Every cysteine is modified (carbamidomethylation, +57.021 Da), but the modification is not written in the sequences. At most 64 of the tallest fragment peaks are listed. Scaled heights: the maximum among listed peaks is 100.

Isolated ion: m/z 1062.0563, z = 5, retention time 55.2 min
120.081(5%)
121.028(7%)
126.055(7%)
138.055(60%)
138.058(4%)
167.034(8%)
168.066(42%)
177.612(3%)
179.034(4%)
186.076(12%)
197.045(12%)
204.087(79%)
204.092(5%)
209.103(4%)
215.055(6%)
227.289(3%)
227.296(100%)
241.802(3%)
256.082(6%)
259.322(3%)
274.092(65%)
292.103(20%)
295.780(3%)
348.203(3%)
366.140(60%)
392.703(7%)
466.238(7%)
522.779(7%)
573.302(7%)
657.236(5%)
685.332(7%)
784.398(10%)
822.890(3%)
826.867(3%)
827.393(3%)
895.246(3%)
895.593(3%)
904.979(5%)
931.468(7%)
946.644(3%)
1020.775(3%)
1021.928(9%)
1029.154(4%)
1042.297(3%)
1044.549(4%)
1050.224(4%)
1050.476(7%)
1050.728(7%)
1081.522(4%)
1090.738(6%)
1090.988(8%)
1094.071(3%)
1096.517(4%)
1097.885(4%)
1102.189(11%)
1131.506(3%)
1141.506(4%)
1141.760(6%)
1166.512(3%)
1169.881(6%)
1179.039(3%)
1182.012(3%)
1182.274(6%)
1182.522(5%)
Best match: HAELSFVFLTDGVTGN[Glycan:HexNAc4Hex5NeuAc2]DSLHESAHSM[Oxidation]RK
Confidence in the match: strong
Mods: an N-glycan of composition HexNAc4Hex5NeuAc2 on N16 and oxidation on M26
Error: +1.0 ppm
Share of listed intensity explained: 59%
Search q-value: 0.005
Protein: Collagen alpha-2(VI) chain (COL6A2, P12110)
Protein's organism: Homo sapiens
Observed mass: 5305.245 Da
Order not shown by the fragments: H1-A2, E3-F6, D11-K28
What each peak is: 204.087 (HexNAc), 274.092 (NeuAc-H2O), 366.140 (HexHexNAc), 138.055 (HexNAc fragment), 168.066 (HexNAc-2H2O), 292.103 (NeuAc), 186.076 (HexNAc-H2O), 1102.189 (Y1^3), 784.398 (b7), 573.302 (b10^2), 931.468 (b8), 522.779 (b9^2), 466.238 (b8^2), 685.332 (b6), 392.703 (b7^2), 1169.881 (Y2^3), 657.236 (HexHexNAcNeuAc), 120.081 (Imm-F), 1044.549 (b9), 209.103 (b2)

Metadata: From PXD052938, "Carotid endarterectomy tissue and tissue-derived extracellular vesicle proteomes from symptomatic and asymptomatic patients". The sample analysed here came from Homo sapiens. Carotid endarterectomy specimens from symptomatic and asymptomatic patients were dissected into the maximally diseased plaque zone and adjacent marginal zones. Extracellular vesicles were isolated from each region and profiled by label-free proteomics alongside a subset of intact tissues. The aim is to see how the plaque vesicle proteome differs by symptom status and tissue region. Proteolytic enzyme: trypsin. MS instrument: Orbitrap Exploris 480 | fragmentation: HCD.